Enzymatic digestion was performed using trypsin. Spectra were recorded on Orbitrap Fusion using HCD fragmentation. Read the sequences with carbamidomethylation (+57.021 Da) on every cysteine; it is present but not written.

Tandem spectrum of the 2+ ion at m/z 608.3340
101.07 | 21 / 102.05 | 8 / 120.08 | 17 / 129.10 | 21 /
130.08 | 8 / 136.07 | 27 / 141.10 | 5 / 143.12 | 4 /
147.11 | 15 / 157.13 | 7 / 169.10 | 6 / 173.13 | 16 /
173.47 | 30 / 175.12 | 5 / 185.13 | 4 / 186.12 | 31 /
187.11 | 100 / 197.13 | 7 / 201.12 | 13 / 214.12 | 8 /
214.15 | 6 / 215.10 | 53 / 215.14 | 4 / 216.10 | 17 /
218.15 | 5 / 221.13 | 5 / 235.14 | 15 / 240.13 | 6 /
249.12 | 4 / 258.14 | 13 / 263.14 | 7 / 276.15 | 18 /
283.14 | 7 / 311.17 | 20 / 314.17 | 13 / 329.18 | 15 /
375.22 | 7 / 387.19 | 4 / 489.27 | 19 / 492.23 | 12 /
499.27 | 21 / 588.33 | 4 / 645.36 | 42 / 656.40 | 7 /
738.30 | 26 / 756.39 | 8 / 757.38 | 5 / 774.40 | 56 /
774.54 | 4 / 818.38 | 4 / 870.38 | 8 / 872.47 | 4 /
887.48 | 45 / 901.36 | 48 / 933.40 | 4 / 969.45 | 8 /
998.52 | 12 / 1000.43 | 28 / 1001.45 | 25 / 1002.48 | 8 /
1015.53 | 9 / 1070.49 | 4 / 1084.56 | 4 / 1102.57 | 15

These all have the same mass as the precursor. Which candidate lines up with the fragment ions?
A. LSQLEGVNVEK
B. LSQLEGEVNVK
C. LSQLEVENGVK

A; LSQLEGVNVEK. The number of matched b and y ions is 12 for A, 10 for B and 8 for C.

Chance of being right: 99%
Labelled peaks: 101.07 (Q immonium), 102.05 (E immonium), 129.10 (y1-H2O), 130.08 (y1-NH3), 147.11 (y1), 173.13 (a2), 201.12 (b2), 258.14 (y2-H2O), 276.15 (y2), 311.17 (b3-H2O), 329.18 (b3), 375.22 (y3), 489.27 (y4), 499.27 (y9-H2O(2+)), 588.33 (y5), 645.36 (y6), 756.39 (y7-H2O), 774.40 (y7), 887.48 (y8), 998.52 (y9-NH3), 1015.53 (y9), 1084.56 (y10-H2O), 1102.57 (y10)
Apparently also in the isolation window: DVVYMDSEEK [z=2] - 215.10 (b2), 314.17 (b3), 492.23 (y4), 738.30 (y6), 901.36 (y7), 1000.43 (y8)